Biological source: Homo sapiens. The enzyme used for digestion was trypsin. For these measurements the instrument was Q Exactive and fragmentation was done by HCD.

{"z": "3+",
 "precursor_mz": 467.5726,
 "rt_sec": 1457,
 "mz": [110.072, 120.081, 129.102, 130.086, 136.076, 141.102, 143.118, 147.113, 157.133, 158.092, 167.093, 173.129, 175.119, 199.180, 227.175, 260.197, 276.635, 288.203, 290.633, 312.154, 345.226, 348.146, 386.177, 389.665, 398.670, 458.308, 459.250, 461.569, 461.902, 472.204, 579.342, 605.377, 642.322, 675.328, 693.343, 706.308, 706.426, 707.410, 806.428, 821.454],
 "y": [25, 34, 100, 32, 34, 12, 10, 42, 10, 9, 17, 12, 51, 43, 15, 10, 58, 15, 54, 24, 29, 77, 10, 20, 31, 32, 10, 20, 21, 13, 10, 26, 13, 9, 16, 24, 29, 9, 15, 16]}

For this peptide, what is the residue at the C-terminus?
R (arginine).

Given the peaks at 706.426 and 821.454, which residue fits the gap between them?
The gap is 115.028, which matches aspartate (D), residue mass 115.027.

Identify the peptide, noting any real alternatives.
NRDH[Carbamidomethyl]DTFLAVR 0.90

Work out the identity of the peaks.
110.072 [immonium H] | 120.081 [immonium F] | 158.092 [y(1)-NH3+] | 175.119 [y(1)+] | 290.633 [b(4)++] | 345.226 [y(3)+] | 348.146 [b(5)++] | 386.177 [b(3)+] | 389.665 [b(6)-H2O++] | 398.670 [b(6)++] | 458.308 [y(4)+] | 461.569 [precursor-H2O+++] | 461.902 [precursor-H2O+++ iso1] | 472.204 [b(7)++] | 605.377 [y(5)+] | 706.426 [y(6)+] | 821.454 [y(7)+]

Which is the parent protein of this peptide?
Vesicular integral-membrane protein VIP36 (LMAN2, Q12907), residues 208 to 218.

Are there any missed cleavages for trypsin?
No cut occurred after R2, so the count is 1.

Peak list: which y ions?
y1, y3, y4, y5, y6 and y7.